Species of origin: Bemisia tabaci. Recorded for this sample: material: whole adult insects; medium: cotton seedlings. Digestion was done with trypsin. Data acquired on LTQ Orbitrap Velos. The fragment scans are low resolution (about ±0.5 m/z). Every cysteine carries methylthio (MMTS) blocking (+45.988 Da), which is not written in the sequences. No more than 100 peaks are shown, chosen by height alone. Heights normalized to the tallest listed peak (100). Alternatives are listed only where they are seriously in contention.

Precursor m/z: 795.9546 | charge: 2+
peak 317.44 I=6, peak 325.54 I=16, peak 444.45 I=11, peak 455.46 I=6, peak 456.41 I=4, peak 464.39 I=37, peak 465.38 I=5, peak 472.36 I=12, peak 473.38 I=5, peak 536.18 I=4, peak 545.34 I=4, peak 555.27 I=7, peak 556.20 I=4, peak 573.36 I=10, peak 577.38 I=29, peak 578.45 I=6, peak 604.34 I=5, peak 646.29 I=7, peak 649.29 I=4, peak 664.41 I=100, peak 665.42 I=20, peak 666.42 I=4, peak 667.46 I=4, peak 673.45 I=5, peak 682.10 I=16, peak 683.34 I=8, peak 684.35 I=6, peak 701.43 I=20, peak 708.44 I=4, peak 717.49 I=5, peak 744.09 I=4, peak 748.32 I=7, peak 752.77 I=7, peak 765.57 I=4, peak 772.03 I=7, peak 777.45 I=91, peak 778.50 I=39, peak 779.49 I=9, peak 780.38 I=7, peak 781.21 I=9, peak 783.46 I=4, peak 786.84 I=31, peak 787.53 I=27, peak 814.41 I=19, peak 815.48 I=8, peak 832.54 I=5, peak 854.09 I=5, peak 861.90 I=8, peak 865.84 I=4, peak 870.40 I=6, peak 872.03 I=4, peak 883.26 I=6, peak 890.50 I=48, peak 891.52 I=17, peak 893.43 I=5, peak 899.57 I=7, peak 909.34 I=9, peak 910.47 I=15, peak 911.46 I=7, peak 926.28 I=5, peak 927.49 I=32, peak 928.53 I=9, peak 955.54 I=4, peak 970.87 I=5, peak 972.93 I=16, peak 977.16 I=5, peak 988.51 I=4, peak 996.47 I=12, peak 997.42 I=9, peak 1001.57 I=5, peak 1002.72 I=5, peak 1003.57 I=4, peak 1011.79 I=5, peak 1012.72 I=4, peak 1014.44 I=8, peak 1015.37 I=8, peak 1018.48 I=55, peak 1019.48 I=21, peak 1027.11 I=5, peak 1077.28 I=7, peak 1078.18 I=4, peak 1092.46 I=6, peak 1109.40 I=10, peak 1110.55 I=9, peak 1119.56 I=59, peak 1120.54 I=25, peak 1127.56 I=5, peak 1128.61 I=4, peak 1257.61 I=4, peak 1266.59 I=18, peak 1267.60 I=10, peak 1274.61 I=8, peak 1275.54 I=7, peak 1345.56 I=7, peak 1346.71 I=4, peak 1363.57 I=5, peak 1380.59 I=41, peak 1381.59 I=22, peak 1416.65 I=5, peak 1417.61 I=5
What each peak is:
y4 464.39
y4 iso1 465.38
b4 472.36
b4 iso1 473.38
a5 545.34
b5-H2O 555.27
b5 573.36
y5 577.38
y5 iso1 578.45
y6-H2O 646.29
y6 664.41
y6 iso1 665.42
b6 701.43
y7 777.45
y7 iso1 778.50
precursor-H2O^2+ 786.84
b7 814.41
b7 iso1 815.48
y8 890.50
y8 iso1 891.52
b8-H2O 909.34
b8-NH3 910.47
b8-NH3 iso1 911.46
b8 927.49
b8 iso1 928.53
b9-H2O 996.47
b9-H2O iso1 997.42
y9-NH3 1001.57
b9 1014.44
y9 1018.48
y9 iso1 1019.48
y10 1119.56
y10 iso1 1120.54
b10 1127.56
b10 iso1 1128.61
b11-NH3 1257.61
y11 1266.59
y11 iso1 1267.60
b11 1274.61
b11 iso1 1275.54
y12 1380.59
y12 iso1 1381.59
b13 1416.65
b13 iso1 1417.61
Proposed sequence: PINFTQLLSLFAAR, firm
Modified residues: none; Elemental formula: C75H119N19O19; Theoretical neutral mass: 1589.8930 Da; Backbone bonds with an ion: 11 of 13; Protein's organism: Bemisia tabaci; Observed mass: 1589.895 Da